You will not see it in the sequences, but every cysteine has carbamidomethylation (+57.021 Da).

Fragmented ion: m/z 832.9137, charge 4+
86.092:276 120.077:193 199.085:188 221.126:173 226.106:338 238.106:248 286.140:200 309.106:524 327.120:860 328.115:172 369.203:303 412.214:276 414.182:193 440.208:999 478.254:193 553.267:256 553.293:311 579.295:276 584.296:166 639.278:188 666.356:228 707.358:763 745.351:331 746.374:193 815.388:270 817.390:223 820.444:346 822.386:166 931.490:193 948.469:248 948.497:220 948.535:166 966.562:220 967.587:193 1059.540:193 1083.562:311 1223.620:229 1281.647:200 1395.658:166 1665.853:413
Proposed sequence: [Gln->pyro-Glu]-QSQIILPASLFNDPQLNADGFQQLQTTTTR
How sure: possible, 60%
Peaks accounted for: 120.077 imm(F), 412.214 a(4), 440.208 b(4), 478.254 y(4), 553.293 b(5), 707.358 y(6), 820.444 y(7), 948.497 y(8), 1223.620 y(10), 1395.658 y(12)

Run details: The sample: organism: Helicobacter pylori. Proteins were subjected to digestion with trypsin.